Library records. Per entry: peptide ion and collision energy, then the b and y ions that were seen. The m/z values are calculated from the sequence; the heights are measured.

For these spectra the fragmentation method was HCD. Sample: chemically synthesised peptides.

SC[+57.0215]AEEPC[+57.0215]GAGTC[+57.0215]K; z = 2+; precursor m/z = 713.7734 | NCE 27
[
- [248.070, 33] (b(2))
- [307.143, 3] (y(2))
- [319.107, 19] (b(3))
- [408.191, 2] (y(3))
- [425.681, 5] (y(8) 2+)
- [448.150, 15] (b(4))
- [465.213, 9] (y(4))
- [536.250, 3] (y(5))
- [577.192, 13] (b(5))
- [590.242, 2] (y(11) 2+)
- [593.271, 7] (y(6))
- [670.257, 3] (y(12) 2+)
- [753.302, 3] (y(7))
- [850.355, 100] (y(8))
- [979.397, 25] (y(9))
- [1108.440, 24] (y(10))
- [1179.477, 34] (y(11))
]

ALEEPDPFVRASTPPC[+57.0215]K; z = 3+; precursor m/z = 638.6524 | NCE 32
[
- [147.113, 9] (y(1))
- [185.128, 39] (b(2))
- [307.143, 2] (y(2))
- [314.171, 12] (b(3))
- [404.196, 8] (y(3))
- [443.214, 4] (b(4))
- [458.737, 2] (y(8) 2+)
- [501.249, 39] (y(4))
- [508.271, 2] (y(9) 2+)
- [581.805, 2] (y(10) 2+)
- [602.297, 3] (y(5))
- [630.332, 100] (y(11) 2+)
- [687.845, 8] (y(12) 2+)
- [736.372, 61] (y(13) 2+)
- [800.893, 9] (y(14) 2+)
- [865.414, 19] (y(15) 2+)
- [916.467, 2] (y(8))
- [1015.535, 1] (y(9))
- [1259.656, 6] (y(11))
]

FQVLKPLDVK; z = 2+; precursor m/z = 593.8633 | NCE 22
[
- [147.113, 31] (y(1))
- [246.181, 81] (y(2))
- [276.134, 100] (b(2))
- [361.208, 5] (y(3))
- [375.203, 45] (b(3))
- [456.300, 22] (y(8) 2+)
- [471.276, 2] (b(8) 2+)
- [488.287, 34] (b(4))
- [520.329, 19] (y(9) 2+)
- [571.345, 46] (y(5))
- [616.382, 7] (b(5))
- [699.440, 31] (y(6))
- [812.524, 52] (y(7))
- [826.519, 2] (b(7))
- [911.592, 83] (y(8))
- [941.545, 72] (b(8))
- [1040.614, 26] (b(9))
]

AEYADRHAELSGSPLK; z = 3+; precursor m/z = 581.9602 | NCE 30
[
- [147.113, 19] (y(1))
- [201.087, 32] (b(2))
- [260.197, 2] (y(2))
- [357.250, 16] (y(3))
- [364.150, 5] (b(3))
- [422.191, 15] (b(7) 2+)
- [435.187, 1] (b(4))
- [444.282, 2] (y(4))
- [457.709, 11] (b(8) 2+)
- [501.303, 6] (y(5))
- [519.783, 2] (y(10) 2+)
- [522.231, 28] (b(9) 2+)
- [550.214, 2] (b(5))
- [578.773, 12] (b(10) 2+)
- [588.335, 19] (y(6))
- [597.833, 14] (y(11) 2+)
- [622.289, 5] (b(11) 2+)
- [650.799, 8] (b(12) 2+)
- [655.347, 14] (y(12) 2+)
- [690.865, 43] (y(13) 2+)
- [694.315, 29] (b(13) 2+)
- [701.419, 17] (y(7))
- [706.315, 4] (b(6))
- [742.842, 4] (b(14) 2+)
- [772.397, 100] (y(14) 2+)
- [799.384, 5] (b(15) 2+)
- [830.462, 10] (y(8))
- [836.918, 13] (y(15) 2+)
- [843.374, 9] (b(7))
- [901.499, 5] (y(9))
- [914.411, 2] (b(8))
- [1038.558, 1] (y(10))
- [1043.454, 3] (b(9))
- [1156.538, 1] (b(10))
- [1387.624, 2] (b(13))
]

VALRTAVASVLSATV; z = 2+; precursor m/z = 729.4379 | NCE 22
[
- [171.113, 1] (b(2))
- [219.134, 56] (y(2))
- [290.171, 11] (y(3))
- [377.203, 19] (y(4))
- [435.264, 3] (b(9) 2+)
- [440.298, 1] (b(4))
- [484.798, 28] (b(10) 2+)
- [490.287, 19] (y(5))
- [541.346, 52] (b(5))
- [584.856, 39] (b(12) 2+)
- [589.356, 6] (y(6))
- [612.383, 15] (b(6))
- [620.375, 19] (b(13) 2+)
- [644.385, 2] (y(13) 2+)
- [670.898, 100] (b(14) 2+)
- [676.388, 6] (y(7))
- [711.451, 37] (b(7))
- [747.425, 7] (y(8))
- [782.488, 16] (b(8))
- [846.493, 1] (y(9))
- [869.520, 10] (b(9))
- [968.589, 34] (b(10))
- [1081.673, 36] (b(11))
- [1168.705, 13] (b(12))
- [1239.742, 30] (b(13))
]

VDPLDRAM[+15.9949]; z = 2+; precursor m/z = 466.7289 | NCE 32
[
- [166.053, 17] (y(1))
- [215.103, 19] (b(2))
- [237.090, 3] (y(2))
- [359.681, 100] (y(6) 2+)
- [393.191, 7] (y(3))
- [417.195, 4] (y(7) 2+)
- [508.218, 60] (y(4))
- [621.302, 71] (y(5))
- [718.355, 60] (y(6))
- [833.382, 7] (y(7))
]

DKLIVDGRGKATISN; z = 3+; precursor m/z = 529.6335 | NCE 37
[
- [133.061, 100] (y(1))
- [220.093, 76] (y(2))
- [244.129, 62] (b(2))
- [342.700, 4] (b(6) 2+)
- [357.213, 56] (b(3))
- [452.254, 33] (y(9) 2+)
- [470.297, 20] (b(4))
- [477.772, 5] (b(9) 2+)
- [559.302, 21] (y(11) 2+)
- [569.366, 5] (b(5))
- [615.844, 36] (y(12) 2+)
- [627.862, 4] (b(12) 2+)
- [672.386, 37] (y(13) 2+)
- [684.404, 20] (b(13) 2+)
- [903.501, 6] (y(9))
- [1018.528, 8] (y(10))
- [1117.596, 11] (y(11))
]

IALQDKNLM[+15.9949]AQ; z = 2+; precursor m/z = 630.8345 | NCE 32
[
- [147.076, 29] (y(1))
- [185.128, 100] (b(2))
- [218.114, 21] (y(2))
- [298.213, 15] (b(3))
- [365.149, 6] (y(3))
- [392.222, 3] (b(7) 2+)
- [426.271, 5] (b(4))
- [448.764, 3] (b(8) 2+)
- [522.281, 7] (b(9) 2+)
- [541.298, 6] (b(5))
- [557.800, 4] (b(10) 2+)
- [574.292, 4] (y(10) 2+)
- [669.393, 5] (b(6))
- [720.371, 5] (y(6))
- [783.436, 26] (b(7))
- [835.398, 20] (y(7))
- [896.520, 21] (b(8))
- [963.456, 14] (y(8))
- [1043.555, 8] (b(9))
- [1076.541, 11] (y(9))
- [1114.593, 4] (b(10))
- [1147.578, 4] (y(10))
]

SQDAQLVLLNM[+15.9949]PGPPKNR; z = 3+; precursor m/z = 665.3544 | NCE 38
[
- [175.119, 10] (y(1))
- [216.098, 35] (b(2))
- [289.162, 9] (y(2))
- [306.185, 5] (y(5) 2+)
- [331.125, 31] (b(3))
- [334.696, 3] (y(6) 2+)
- [383.222, 8] (y(7) 2+)
- [402.162, 7] (b(4))
- [417.257, 1] (y(3))
- [456.740, 2] (y(8) 2+)
- [513.761, 4] (y(9) 2+)
- [514.310, 6] (y(4))
- [530.221, 1] (b(5))
- [570.303, 4] (y(10) 2+)
- [611.362, 23] (y(5))
- [626.845, 2] (y(11) 2+)
- [643.305, 2] (b(6))
- [668.384, 12] (y(6))
- [742.373, 3] (b(7))
- [765.437, 100] (y(7))
- [912.472, 6] (y(8))
- [1026.515, 9] (y(9))
- [1139.599, 4] (y(10))
- [1252.683, 5] (y(11))
]

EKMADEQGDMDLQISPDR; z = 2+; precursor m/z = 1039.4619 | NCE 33
[
- [175.119, 39] (y(1))
- [258.145, 11] (b(2))
- [387.199, 60] (y(3))
- [389.185, 55] (b(3))
- [460.222, 7] (b(4))
- [474.231, 100] (y(4))
- [575.249, 18] (b(5))
- [587.315, 24] (y(5))
- [715.373, 19] (y(6))
- [828.457, 58] (y(7))
- [832.351, 6] (b(7))
- [943.484, 26] (y(8))
- [1004.399, 7] (b(9))
- [1074.525, 31] (y(9))
- [1246.573, 59] (y(11))
- [1374.632, 29] (y(12))
- [1503.674, 22] (y(13))
- [1618.701, 11] (y(14))
]